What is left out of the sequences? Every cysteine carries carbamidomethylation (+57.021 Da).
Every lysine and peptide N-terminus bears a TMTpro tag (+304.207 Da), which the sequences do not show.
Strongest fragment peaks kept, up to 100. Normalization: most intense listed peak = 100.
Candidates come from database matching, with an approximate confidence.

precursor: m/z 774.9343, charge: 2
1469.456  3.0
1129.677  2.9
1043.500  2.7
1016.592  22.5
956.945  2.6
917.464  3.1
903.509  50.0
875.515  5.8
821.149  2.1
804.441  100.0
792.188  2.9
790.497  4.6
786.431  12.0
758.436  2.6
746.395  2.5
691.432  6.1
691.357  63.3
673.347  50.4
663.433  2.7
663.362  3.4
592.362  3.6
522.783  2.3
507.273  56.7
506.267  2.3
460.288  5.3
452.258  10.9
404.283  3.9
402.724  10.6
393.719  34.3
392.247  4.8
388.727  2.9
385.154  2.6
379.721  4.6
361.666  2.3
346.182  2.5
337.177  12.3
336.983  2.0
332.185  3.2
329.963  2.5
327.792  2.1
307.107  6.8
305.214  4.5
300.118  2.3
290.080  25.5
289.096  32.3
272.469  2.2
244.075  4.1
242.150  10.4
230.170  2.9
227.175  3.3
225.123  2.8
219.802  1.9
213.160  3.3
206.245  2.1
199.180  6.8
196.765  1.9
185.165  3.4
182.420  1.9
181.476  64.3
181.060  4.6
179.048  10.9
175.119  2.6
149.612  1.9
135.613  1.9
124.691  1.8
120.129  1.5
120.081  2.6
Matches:
* SDPSIVLLLQC, 0.99
Modifications: only the fixed ones
Formula: C62[13C]7H118N14[15N]2O21S
Calculated monoisotopic mass: 1547.8554 Da
Order taken from the database: P3-S4
Fragment matches: 179.05 y1; 185.17 int. IV-CO; 199.18 int. LL-CO; 213.16 int. IV; 227.18 int. LL; 242.15 int. LQ; 289.10 y2-H2O; 290.08 y2-NH3; 300.12 int. DPS; 305.21 tag ion; 307.11 y2; 392.25 b1; 507.27 b2; 663.36 a4; 673.35 b4-H2O; 691.36 b4; 786.43 b5-H2O; 804.44 b5; 875.52 a6; 903.51 b6; 1016.59 b7; 1129.68 b8

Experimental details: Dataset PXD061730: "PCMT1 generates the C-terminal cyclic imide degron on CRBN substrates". Species in the dataset: Homo sapiens and Mus musculus. Conditions of this sample: run type: fraction series; material: hippocampus; tmt channels: wild type and Crbn knockout mice (4 each); fraction: 14. Proteins were cut into peptides with trypsin. The measurements used Orbitrap Eclipse as the mass spectrometer and HCD for fragmentation.